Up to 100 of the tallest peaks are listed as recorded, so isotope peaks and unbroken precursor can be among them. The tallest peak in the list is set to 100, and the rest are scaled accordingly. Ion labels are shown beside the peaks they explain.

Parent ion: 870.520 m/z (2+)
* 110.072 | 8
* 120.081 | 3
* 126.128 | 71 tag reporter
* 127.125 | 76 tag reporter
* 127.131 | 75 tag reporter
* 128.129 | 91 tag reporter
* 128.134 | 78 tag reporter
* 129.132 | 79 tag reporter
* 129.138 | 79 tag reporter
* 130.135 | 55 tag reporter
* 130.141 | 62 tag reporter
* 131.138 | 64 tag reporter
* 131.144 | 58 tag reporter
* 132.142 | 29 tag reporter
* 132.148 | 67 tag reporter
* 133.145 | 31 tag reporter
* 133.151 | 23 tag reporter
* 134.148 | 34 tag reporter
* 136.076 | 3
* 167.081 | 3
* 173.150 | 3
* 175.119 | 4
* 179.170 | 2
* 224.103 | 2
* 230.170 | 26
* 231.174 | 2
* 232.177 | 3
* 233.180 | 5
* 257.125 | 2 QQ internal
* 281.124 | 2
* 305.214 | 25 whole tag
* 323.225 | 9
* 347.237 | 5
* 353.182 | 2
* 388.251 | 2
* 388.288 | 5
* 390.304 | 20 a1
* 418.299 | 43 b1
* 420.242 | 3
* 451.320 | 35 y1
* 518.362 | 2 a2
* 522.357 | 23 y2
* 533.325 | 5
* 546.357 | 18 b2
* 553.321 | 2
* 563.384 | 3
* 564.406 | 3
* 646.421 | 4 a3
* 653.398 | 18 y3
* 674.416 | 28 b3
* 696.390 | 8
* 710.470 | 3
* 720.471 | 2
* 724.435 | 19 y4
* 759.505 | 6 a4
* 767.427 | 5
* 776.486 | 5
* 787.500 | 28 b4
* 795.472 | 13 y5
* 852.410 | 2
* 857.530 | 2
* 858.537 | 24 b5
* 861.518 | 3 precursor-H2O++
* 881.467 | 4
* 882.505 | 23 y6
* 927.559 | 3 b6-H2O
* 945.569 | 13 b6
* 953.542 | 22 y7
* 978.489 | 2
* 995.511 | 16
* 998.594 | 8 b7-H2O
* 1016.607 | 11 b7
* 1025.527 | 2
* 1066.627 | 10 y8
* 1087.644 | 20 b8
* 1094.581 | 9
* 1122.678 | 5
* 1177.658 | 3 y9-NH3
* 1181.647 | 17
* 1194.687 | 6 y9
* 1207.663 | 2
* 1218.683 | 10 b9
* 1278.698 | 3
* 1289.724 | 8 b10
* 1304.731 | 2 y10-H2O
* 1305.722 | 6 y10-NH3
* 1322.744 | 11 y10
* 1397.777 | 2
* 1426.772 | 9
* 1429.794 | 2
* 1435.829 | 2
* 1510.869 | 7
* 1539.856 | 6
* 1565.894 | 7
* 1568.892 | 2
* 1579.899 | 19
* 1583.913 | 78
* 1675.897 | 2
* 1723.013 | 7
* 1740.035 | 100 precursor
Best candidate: [TMTpro]-IQQLASAAMAK[TMTpro] (0.99)
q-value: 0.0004
Measured neutral mass: 1739.025 Da

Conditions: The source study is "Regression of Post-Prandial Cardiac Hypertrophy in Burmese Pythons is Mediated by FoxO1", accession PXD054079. The sample under study is from Python bivittatus. Recorded for this sample: material: heart ventricle tissue; mixed: pooled feeding timepoints (TMT multiplex). Peptides were produced with trypsin as the protease. MS instrument: Q Exactive HF-X. The peak lists were processed by MaxQuant, which moves fragments of known charge to their 1+ m/z.